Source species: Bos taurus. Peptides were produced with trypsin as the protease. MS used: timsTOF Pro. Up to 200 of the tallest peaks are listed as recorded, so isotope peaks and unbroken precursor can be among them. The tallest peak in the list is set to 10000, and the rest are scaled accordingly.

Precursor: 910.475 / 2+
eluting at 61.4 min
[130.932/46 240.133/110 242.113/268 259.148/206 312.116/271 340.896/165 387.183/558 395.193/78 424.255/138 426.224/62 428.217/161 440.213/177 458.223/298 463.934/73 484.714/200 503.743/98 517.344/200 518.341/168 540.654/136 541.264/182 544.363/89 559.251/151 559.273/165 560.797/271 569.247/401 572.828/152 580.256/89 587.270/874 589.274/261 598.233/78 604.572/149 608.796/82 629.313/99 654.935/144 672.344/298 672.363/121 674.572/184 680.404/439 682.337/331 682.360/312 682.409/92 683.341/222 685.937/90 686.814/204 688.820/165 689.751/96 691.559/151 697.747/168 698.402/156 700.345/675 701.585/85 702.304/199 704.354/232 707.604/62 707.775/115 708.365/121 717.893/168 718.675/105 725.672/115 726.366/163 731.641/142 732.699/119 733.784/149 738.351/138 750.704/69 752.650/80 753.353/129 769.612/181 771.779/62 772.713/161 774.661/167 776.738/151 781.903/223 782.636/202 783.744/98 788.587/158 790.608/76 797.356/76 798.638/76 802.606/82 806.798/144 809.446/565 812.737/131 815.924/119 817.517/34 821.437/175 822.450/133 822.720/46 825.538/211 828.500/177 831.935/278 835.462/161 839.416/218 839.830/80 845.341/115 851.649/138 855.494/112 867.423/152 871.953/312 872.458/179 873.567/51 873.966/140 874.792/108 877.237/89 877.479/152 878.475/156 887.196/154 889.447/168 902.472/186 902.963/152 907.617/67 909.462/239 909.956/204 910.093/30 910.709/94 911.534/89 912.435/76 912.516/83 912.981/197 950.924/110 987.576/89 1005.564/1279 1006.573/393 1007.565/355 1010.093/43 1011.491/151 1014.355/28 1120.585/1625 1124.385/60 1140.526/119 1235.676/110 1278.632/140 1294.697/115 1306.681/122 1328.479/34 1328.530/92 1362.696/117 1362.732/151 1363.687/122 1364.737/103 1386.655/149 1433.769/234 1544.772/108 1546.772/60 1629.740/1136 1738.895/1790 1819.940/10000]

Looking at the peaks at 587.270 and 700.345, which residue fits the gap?
The residue matching the gap of 113.075 is leucine or isoleucine (L/I), residue mass 113.084.

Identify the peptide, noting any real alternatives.
  GTVEAELDPVEYTLRK (prob. 0.99)

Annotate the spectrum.
- y4, 517.344
- y5, 680.404
- y6, 809.446
- y8, 1005.564
- y9, 1120.585
- y9++, 560.797
- y11, 1362.732
- y12, 1433.769
- y13++, 781.903
- b4, 387.183
- b5, 458.223
- b6, 587.270
- b7, 700.345
- b9, 912.435
- b10, 1011.491
- b11, 1140.526
- y12-H2O++, 708.365
- y13-H2O, 1544.772
- b3-H2O, 240.133
- b5-H2O, 440.213
- b6-H2O, 569.247
- b7-H2O, 682.337
- b8-H2O, 797.356
- b13-H2O, 1386.655
- precursor, 1819.940
- b7-H2O isotope, 683.341
- y8 isotope, 1006.573

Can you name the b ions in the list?
b4, b5, b6, b7, b9, b10 and b11.

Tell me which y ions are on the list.
y4, y5, y6, y8, y9, y11, y12 and y13.

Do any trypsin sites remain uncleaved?
Missed after R15; count 1.